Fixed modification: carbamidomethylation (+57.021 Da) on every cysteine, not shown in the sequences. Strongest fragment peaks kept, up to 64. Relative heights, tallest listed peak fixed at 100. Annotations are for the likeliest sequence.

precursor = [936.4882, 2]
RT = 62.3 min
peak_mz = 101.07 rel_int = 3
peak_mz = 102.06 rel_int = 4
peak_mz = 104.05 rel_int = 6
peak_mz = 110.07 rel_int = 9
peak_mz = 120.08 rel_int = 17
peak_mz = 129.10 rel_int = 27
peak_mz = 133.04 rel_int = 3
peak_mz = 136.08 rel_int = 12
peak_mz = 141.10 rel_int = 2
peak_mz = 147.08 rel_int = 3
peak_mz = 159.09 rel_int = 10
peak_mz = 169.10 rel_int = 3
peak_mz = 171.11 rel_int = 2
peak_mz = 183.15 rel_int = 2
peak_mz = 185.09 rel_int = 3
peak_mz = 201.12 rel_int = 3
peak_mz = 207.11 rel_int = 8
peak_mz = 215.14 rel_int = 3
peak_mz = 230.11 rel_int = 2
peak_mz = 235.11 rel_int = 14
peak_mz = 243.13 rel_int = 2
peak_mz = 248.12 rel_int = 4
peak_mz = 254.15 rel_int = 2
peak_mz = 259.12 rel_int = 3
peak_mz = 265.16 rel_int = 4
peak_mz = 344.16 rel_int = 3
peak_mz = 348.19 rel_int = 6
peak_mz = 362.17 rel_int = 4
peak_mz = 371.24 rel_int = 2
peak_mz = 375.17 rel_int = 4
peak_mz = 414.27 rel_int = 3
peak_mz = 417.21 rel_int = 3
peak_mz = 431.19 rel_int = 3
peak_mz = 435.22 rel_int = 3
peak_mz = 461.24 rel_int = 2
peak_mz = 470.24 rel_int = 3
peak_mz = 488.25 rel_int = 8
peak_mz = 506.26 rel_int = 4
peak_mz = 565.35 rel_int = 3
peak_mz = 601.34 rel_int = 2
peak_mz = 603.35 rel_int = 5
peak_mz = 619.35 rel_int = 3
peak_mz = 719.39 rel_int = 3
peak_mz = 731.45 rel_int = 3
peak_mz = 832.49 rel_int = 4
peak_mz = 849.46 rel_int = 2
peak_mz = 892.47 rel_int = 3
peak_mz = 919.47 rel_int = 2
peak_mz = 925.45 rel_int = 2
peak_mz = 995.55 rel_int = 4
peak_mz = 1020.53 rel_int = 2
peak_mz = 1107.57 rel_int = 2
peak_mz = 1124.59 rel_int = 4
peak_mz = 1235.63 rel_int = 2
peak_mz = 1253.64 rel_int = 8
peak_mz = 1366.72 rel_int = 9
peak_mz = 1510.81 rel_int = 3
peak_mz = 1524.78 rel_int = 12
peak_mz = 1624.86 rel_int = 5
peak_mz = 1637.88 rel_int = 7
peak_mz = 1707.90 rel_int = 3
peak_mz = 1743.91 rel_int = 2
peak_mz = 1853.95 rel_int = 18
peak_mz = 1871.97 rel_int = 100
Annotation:
| m/z | ion |
|---|---|
| 147.08 | y1 |
| 248.12 | y2 |
| 362.17 | y3 |
| 603.35 | y5 |
| 731.45 | y6 |
| 832.49 | y7 |
| 995.55 | y8 |
| 1124.59 | y9 |
| 1253.64 | y10 |
| 1366.72 | y11 |
| 719.39 | y12^2+ |
| 1524.78 | y13 |
| 1637.88 | y14 |
| 235.11 | b2 |
| 348.19 | b3 |
| 435.22 | b4 |
| 506.26 | b5 |
| 619.35 | b6 |
| 1510.81 | b13 |
| 1624.86 | b14 |
| 230.11 | y2-18 |
| 344.16 | y3-18 |
| 1107.57 | y9-17 |
| 1235.63 | y10-18 |
| 417.21 | b4-18 |
| 488.25 | b5-18 |
| 601.34 | b6-18 |
| 1707.90 | b15-18 |
| 207.11 | a2 |
| 1871.97 | prec |
| 201.12 | int(LS) |
| 215.14 | int(LE-28) |
| 243.13 | int(LE) |
| 101.07 | Q immonium |
| 102.06 | E immonium |
| 120.08 | F immonium |
| 136.08 | Y immonium |
Possible peptides:
1. SFLSALEEYTKKLNTQ, 99%
PTMs: none
Chemical formula: C84H134N20O28
Cleavages seen: 13 of 15
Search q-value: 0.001
Protein's organism: Homo sapiens
Order taken from the database: S1-F2, K12-L13

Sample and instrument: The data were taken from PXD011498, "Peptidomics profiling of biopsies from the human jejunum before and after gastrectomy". Sampled organism(s): Homo sapiens. Experimental condition: material: jejunum biopsy tissue; extract: peptides, guanidine HCl homogenate, acetonitrile precipitation, HLB solid phase extraction, reduced and alkylated. Proteolytic digestion was not part of the sample preparation. Instrument | Q Exactive.